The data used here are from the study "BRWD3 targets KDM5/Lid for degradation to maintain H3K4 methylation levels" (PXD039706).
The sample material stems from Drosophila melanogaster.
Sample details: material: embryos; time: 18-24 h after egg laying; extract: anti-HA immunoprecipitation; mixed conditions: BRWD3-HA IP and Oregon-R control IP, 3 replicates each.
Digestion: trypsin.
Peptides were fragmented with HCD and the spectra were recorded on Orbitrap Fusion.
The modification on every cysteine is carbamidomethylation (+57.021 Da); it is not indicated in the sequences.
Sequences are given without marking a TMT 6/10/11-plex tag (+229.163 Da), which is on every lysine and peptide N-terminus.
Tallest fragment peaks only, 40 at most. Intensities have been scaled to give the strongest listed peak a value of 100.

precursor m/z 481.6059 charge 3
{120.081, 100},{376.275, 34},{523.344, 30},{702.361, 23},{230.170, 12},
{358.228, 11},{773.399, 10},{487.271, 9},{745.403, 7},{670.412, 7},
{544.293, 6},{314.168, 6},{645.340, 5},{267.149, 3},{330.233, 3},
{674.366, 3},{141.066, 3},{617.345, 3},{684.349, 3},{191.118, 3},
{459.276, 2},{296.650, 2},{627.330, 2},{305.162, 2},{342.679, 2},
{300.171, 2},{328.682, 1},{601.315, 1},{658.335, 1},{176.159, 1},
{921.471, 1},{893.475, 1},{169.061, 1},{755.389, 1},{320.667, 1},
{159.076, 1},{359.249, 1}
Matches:
1) QEGTGAFFK, firm, 99%
Modified residues: only the fixed ones
Monoisotopic mass: 1441.7971 Da
Mass error: -0.9 ppm
Matched intensity: 91%
Bond coverage: 8 of 8
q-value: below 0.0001
From protein: ADP,ATP carrier protein (sesB, Q26365)
Position in protein: 278-286
Taxon: Drosophila melanogaster
Neutral mass: 1441.796 Da
Annotation: 120.081 [immonium F]; 376.275 [y1]; 523.344 [y2]; 702.361 [b5]; 230.170 [intact tag]; 358.228 [b1]; 773.399 [b6]; 487.271 [b2]; 745.403 [a6]; 670.412 [y3]; 544.293 [b3]; 645.340 [b4]; 330.233 [a1]; 674.366 [a5]; 141.066 [internal-GT-H2O]; 617.345 [a4]; 684.349 [b5-H2O]; 459.276 [a2]; 627.330 [b4-H2O]; 755.389 [b6-H2O]; 159.076 [internal-GT]; 359.249 [y1-NH3]